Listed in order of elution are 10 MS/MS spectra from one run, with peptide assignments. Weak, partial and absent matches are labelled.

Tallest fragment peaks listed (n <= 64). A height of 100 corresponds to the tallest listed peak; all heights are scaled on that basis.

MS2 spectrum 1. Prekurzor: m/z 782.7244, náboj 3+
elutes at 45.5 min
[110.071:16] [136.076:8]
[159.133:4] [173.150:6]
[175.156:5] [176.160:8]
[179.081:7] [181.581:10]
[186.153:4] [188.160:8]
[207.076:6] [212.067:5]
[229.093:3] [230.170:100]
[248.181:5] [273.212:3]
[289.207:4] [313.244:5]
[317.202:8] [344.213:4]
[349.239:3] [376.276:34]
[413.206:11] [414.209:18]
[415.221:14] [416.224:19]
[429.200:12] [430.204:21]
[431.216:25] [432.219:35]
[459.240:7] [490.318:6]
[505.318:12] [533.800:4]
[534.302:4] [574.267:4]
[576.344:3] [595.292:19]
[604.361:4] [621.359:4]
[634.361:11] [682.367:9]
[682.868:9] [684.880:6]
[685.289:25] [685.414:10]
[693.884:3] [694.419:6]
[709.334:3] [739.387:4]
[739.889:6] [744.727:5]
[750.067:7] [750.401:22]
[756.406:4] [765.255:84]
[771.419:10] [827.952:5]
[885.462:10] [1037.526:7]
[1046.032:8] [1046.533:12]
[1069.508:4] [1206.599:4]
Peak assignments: Imm-H at 110.071, Imm-Y at 136.076, whole tag at 230.170, a1 at 289.207, b1 at 317.202, y1 at 376.276, y2 at 505.318, b5++ at 533.800, b5++ isotope at 534.302, b3 at 595.292, y3 at 634.361, b8-H3PO4++ at 682.367, b8-H3PO4++ isotope at 682.868, b4 at 709.334, b9-H3PO4++ at 739.387, b9-H3PO4++ isotope at 739.889, precursor-H3PO4+++ at 750.067, int(YDNK[TMT6plex]) at 750.401, y4 at 771.419, y5 at 885.462, y7-H3PO4 at 1069.508
Putative peptide: [TMT6plex]-SYDNK[TMT6plex]IS[Phospho]N[Deamidated]NHEEK[TMT6plex]
Conf.: probable, 90%
Protein match: Guanylate cyclase alpha (GCalpha, Q8IHY1); Location: 2586-2598

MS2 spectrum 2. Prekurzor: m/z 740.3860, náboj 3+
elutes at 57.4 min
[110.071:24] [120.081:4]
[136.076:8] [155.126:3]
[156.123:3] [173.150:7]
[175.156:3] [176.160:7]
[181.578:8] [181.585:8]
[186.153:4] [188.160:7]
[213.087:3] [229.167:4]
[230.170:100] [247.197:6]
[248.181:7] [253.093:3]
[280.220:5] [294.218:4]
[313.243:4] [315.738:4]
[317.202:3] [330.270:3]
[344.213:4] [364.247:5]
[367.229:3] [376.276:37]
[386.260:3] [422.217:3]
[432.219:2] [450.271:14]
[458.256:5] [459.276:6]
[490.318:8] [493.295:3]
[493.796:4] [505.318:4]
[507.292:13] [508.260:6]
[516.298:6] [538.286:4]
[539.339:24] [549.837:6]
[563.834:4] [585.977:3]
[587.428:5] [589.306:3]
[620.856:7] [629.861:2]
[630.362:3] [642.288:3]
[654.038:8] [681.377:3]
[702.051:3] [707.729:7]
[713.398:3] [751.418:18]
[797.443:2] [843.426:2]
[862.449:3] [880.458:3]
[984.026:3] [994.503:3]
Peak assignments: Imm-Y at 136.076, whole tag at 230.170, b1++ at 294.218, b3-H3PO4++ at 364.247, y1 at 376.276, y5-NH3++ at 432.219, b5-H3PO4++ at 450.271, b6-H3PO4++ at 507.292, y2 at 539.339, b7-H3PO4++ at 563.834, b1 at 587.428, b8-H3PO4++ at 620.856, y4 at 751.418, y5-H2O at 862.449, y5 at 880.458, y6 at 994.503
Putative peptide: [TMT6plex]-K[TMT6plex]AS[Phospho]GDNLNEPDYK[TMT6plex] isolated at M+1
Conf.: secure, 99%
Protein match: CCR4-associated factor 1 (PF3D7_0811300, C0H4T9); Location: 1196-1208

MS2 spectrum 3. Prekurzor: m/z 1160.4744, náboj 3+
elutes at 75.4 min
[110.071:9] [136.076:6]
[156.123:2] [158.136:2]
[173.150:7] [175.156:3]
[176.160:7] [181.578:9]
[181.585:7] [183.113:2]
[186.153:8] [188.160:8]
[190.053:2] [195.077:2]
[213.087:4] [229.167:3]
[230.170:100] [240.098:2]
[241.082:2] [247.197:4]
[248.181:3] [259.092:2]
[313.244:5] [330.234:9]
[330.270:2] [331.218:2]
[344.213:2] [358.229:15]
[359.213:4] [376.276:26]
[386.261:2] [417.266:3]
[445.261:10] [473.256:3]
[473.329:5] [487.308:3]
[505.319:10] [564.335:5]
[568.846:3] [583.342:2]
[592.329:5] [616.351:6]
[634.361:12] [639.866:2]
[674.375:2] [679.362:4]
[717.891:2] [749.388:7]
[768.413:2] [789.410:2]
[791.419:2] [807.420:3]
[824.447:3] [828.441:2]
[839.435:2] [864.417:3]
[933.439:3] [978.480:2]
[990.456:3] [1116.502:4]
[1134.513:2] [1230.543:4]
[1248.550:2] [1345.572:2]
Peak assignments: Imm-Y at 136.076, whole tag at 230.170, a1 at 330.234, b1 at 358.229, y1 at 376.276, a2 at 417.266, b2 at 445.261, y2-H2O at 487.308, y2 at 505.319, a3 at 564.335, b3 at 592.329, y3-H2O at 616.351, y3 at 634.361, b7++ at 639.866, b8-H3PO4++ at 674.375, b4 at 679.362, b9-H3PO4++ at 717.891, y4 at 749.388, b5-H2O at 789.410, b5 at 807.420, b11-H3PO4++ at 839.435, y5 at 864.417, y6-H3PO4 at 933.439, y7-H3PO4 at 990.456, y9-H3PO4 at 1134.513, y10-H3PO4 at 1248.550
Putative peptide: [TMT6plex]-QSFSQK[TMT6plex]NS[Phospho]SENY[Phospho]DNGSGS[Phospho]DDEEK[TMT6plex]
Conf.: favoured, 65%
Alternative assignments: [TMT6plex]-QSFSQK[TMT6plex]NS[Phospho]SENYDNGS[Phospho]GS[Phospho]DDEEK[TMT6plex], outside chance, 10%; [TMT6plex]-QSFSQK[TMT6plex]NSS[Phospho]ENY[Phospho]DNGSGS[Phospho]DDEEK[TMT6plex], outside chance, 10%; [TMT6plex]-QSFSQK[TMT6plex]NS[Phospho]SENY[Phospho]DNGS[Phospho]GSDDEEK[TMT6plex], outside chance, 5%
Positional isomers that this scan does not fully resolve.
Protein match: Uncharacterized protein (PF3D7_0822900, Q8IB63); Location: 160-182

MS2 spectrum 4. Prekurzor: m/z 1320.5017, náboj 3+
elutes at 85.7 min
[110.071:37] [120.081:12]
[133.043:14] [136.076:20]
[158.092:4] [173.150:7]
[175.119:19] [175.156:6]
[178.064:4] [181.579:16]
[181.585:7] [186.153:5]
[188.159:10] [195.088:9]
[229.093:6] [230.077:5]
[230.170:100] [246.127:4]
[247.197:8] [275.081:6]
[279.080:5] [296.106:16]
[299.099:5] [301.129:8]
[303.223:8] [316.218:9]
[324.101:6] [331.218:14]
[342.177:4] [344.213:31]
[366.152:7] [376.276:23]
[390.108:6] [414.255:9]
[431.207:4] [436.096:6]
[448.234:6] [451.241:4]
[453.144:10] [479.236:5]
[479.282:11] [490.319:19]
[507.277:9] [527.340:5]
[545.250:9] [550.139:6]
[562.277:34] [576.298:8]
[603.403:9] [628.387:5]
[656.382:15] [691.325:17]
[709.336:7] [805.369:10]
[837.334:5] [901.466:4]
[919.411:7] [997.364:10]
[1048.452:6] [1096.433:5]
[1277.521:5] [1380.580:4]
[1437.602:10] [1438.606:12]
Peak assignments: Imm-H at 110.071, Imm-F at 120.081, Imm-C(cam) at 133.043, Imm-Y at 136.076, y1-NH3 at 158.092, y1 at 175.119, int(HG) at 195.088, int(NN) at 229.093, int(DN) at 230.077, whole tag at 230.170, int(NC[Carbamidomethyl]) at 275.081, int(C[Carbamidomethyl]Y-CO) at 296.106, int(YH) at 301.129, a1 at 316.218, int(C[Carbamidomethyl]Y) at 324.101, int(GGNL) at 342.177, b1 at 344.213, int(HGGN) at 366.152, int(C[Carbamidomethyl]DN) at 390.108, y3-NH3 at 431.207, int(C[Carbamidomethyl]C[Carbamidomethyl]D) at 436.096, y3 at 448.234, int(C[Carbamidomethyl]YE) at 453.144, a2 at 479.282, b2 at 507.277, y4-NH3 at 545.250, int(C[Carbamidomethyl]C[Carbamidomethyl]DN) at 550.139, y4 at 562.277, b3-H3PO4 at 576.298, b4-H3PO4 at 691.325, b5-H3PO4 at 805.369, y6 at 837.334, b6-H3PO4 at 919.411, y7 at 997.364, b7-H3PO4 at 1048.452, y8 at 1096.433, b9-H3PO4 at 1277.521, y11 at 1380.580, y12 at 1437.602, y12 isotope at 1438.606
Putative peptide: [TMT6plex]-NYS[Phospho]DNNENDSFC[Carbamidomethyl]YEC[Carbamidomethyl]YHGGNLVC[Carbamidomethyl]C[Carbamidomethyl]DNC[Carbamidomethyl]IR isolated at M+1
Conf.: secure, 99%
Protein match: EELM2 domain-containing protein, putative (PF3D7_1141800, Q8IHU7); Location: 64-92

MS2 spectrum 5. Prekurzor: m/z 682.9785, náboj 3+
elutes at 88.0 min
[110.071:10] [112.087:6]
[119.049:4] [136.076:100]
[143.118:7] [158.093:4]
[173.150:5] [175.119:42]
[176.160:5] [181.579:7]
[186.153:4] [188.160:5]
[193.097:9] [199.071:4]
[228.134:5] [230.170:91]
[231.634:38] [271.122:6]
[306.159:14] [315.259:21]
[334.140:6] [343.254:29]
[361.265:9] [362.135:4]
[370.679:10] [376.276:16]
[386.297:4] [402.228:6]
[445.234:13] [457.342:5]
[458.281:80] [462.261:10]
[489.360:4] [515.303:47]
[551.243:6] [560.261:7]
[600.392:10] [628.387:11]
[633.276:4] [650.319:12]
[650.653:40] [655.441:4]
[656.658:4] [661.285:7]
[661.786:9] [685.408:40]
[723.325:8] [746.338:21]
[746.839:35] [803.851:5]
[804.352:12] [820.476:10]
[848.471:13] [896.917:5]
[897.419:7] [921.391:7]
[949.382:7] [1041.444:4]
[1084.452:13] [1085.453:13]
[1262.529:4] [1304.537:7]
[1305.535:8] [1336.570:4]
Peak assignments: -
Putative peptide: no peptide assigned

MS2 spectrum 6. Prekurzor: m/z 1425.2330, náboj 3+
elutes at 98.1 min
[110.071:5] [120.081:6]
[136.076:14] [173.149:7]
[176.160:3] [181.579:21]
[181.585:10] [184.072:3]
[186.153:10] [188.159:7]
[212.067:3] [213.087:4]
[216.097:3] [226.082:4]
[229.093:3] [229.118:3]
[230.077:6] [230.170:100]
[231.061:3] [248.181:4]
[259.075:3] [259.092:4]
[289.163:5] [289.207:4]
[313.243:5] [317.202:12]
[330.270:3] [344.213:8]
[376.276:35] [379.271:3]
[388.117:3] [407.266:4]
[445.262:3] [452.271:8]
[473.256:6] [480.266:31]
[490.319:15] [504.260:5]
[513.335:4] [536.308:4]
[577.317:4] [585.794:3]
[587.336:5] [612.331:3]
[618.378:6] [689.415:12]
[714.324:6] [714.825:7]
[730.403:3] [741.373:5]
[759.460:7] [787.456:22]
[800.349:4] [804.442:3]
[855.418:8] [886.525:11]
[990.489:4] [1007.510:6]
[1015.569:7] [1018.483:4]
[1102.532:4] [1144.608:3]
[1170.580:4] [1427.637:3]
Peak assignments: Imm-Y at 136.076, whole tag at 230.170, b1 at 344.213, y1 at 376.276, a2 at 445.262, b2 at 473.256, y2 at 490.319, b3-NH3 at 612.331, y3 at 618.378, y4 at 689.415, b9++ at 714.324, b9++ isotope at 714.825, b4-NH3 at 741.373, b11++ at 800.349, y5 at 804.442, b5-NH3 at 855.418, b6-NH3 at 1018.483, y8-H2O at 1102.532, b9 at 1427.637
Putative peptide: [TMT6plex]-NERENYYNDGDNDDDDDIS[Phospho]NY[Phospho]LNDSNDAQNK[TMT6plex] isolated at M+1
Conf.: outside chance, 35%
Alternative assignments: [TMT6plex]-NERENYYNDGDNDDDDDIS[Phospho]NYLNDS[Phospho]NDAQNK[TMT6plex] isolated at M+1, outside chance, 20%; [TMT6plex]-NERENYYNDGDNDDDDDIS[Phospho]NYLN[Deamidated]DS[Phospho]NDAQNK[TMT6plex], outside chance, 15%; [TMT6plex]-NERENYYNDGDNDDDDDISNY[Phospho]LNDS[Phospho]NDAQNK[TMT6plex] isolated at M+1, outside chance, 15%
Protein match: DNA helicase (PF3D7_1317100, Q8IEE5); Location: 764-794

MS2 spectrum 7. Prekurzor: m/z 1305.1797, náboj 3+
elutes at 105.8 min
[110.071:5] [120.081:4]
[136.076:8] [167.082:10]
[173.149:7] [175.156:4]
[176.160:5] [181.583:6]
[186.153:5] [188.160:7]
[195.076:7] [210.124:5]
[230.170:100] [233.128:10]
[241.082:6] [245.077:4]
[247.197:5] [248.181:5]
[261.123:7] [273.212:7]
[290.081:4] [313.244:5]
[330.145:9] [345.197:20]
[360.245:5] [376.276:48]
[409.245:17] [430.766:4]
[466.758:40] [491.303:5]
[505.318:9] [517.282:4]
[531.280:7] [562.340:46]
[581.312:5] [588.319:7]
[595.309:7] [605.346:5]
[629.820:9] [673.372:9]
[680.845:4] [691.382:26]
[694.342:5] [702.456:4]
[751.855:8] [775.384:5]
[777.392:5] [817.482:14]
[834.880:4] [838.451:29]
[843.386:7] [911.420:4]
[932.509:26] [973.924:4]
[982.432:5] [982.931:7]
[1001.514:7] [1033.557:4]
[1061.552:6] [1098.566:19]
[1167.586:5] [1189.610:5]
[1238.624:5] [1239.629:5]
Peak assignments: Imm-F at 120.081, Imm-Y at 136.076, whole tag at 230.170, int(PY-CO) at 233.128, int(DE) at 245.077, int(PY) at 261.123, int(EC[Carbamidomethyl]) at 290.081, b1 at 345.197, y1 at 376.276, b3++ at 409.245, b4++ at 466.758, y2 at 505.318, b5++ at 531.280, y3 at 562.340, int(K[TMT6plex]DD) at 588.319, b6++ at 595.309, b7-H3PO4++ at 629.820, y4-H2O at 673.372, y4 at 691.382, b8-H3PO4++ at 694.342, b2 at 702.456, b9-H3PO4++ at 751.855, b3 at 817.482, y5 at 838.451, b4 at 932.509, y6 at 1001.514, a5 at 1033.557, b5 at 1061.552, y7 at 1098.566, y8-H3PO4 at 1167.586, b6 at 1189.610, y9-H3PO4 at 1238.624, y9-H3PO4 isotope at 1239.629
Putative peptide: [TMT6plex]-DK[TMT6plex]DDEQS[Phospho]EDS[Phospho]NYDEC[Carbamidomethyl]EAS[Phospho]PYFEGEK[TMT6plex]
Conf.: uncertain, 55%
Alternative assignments: [TMT6plex]-DK[TMT6plex]DDEQS[Phospho]EDSNY[Phospho]DEC[Carbamidomethyl]EAS[Phospho]PYFEGEK[TMT6plex], uncertain, 45%
Positional isomers that this scan does not fully resolve.
Protein match: EF-hand calcium-binding domain-containing protein, putative (PF3D7_1025000, Q8IJF4); Location: 466-490

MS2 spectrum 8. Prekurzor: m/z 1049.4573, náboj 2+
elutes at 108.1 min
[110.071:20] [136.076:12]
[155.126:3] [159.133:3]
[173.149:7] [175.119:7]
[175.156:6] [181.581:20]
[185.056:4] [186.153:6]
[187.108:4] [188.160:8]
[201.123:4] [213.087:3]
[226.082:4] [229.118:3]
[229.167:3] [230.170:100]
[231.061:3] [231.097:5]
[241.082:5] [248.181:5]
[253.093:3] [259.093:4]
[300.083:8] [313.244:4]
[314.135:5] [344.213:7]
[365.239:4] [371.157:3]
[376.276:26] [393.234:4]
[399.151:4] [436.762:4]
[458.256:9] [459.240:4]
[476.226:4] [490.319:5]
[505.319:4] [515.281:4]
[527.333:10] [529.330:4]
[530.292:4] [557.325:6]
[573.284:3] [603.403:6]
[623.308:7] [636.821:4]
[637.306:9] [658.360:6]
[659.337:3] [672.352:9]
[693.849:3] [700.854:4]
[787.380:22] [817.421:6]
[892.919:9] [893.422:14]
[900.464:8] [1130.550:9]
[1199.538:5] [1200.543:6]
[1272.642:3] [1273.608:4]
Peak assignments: -
Putative peptide: unassigned

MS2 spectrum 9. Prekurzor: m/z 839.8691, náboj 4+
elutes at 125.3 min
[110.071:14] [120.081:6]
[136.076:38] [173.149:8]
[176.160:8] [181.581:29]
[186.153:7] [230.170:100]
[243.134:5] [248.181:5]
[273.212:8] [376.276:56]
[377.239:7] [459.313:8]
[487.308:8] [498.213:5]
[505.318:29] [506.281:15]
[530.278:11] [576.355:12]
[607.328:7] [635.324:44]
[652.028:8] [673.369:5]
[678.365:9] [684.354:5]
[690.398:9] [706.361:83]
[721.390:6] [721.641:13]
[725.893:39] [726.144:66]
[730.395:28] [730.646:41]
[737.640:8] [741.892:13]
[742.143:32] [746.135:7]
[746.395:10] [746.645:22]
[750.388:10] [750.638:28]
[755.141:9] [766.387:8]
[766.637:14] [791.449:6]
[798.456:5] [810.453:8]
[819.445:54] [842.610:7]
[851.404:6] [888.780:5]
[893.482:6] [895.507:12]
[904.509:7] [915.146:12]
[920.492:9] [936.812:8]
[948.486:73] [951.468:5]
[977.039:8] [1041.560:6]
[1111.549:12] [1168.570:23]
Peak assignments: Imm-F at 120.081, Imm-Y at 136.076, whole tag at 230.170, y1 at 376.276, b1 at 377.239, y2-CH4SO at 459.313, b2 at 506.281, a3 at 607.328, b3 at 635.324, a4 at 678.365, b4 at 706.361, a5 at 791.449, b5 at 819.445, a6 at 920.492, b6 at 948.486, b7 at 1111.549, b8 at 1168.570
Putative peptide: [TMT6plex]-FEEALEYGIS[Phospho]QES[Phospho]S[Phospho]RK[TMT6plex]NS[Phospho]M[Oxidation]K[TMT6plex]
Conf.: favoured, 80%

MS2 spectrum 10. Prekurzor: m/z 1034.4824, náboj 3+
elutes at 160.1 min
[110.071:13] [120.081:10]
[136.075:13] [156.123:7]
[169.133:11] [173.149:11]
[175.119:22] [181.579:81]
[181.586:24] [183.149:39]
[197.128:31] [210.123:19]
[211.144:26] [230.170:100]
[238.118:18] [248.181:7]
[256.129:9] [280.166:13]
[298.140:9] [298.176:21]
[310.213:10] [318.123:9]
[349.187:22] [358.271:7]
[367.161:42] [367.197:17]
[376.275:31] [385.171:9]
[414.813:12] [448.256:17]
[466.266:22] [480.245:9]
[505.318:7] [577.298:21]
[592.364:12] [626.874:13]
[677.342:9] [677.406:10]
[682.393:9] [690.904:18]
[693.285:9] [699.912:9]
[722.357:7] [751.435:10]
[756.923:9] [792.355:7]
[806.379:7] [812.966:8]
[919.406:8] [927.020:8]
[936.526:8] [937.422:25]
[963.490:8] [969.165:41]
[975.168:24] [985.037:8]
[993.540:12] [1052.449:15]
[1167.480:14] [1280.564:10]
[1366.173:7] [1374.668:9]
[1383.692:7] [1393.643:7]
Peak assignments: y1 at 175.119, whole tag at 230.170, y2-NH3 at 318.123, a1 at 358.271, b6-H3PO4++ at 592.364, y5 at 677.342, y6 at 806.379, y7-H2O at 919.406, y7 at 937.422, y8 at 1052.449, y9 at 1167.480, y10 at 1280.564, y11 at 1393.643
Putative peptide: [TMT6plex]-RK[TMT6plex]LS[Phospho]EES[Phospho]QMLLDDMEQTLC[Carbamidomethyl]R isolated at M+1
Conf.: probable, 90%
Protein match: AP2 domain transcription factor AP2-I (PF3D7_1007700, Q8IJW6); Location: 732-751

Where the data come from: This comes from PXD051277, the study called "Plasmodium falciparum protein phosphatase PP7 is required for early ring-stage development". Taxonomy: Plasmodium falciparum 3D7. The sample: strain: 3D7 DiCre PP7-HA:loxP; material: schizonts (saponin-lysed parasite pellet); medium: RPMI 1640 with Albumax II in human erythrocytes; extract: SMOAC phosphopeptide enrichment, basic reversed-phase fractionation; tmt channels: vehicle (DMSO) vs rapamycin-induced PP7 disruption, 5 each; fraction: fraction 4. Enzyme used for proteolysis: trypsin. Spectra were recorded on Orbitrap Eclipse using HCD fragmentation.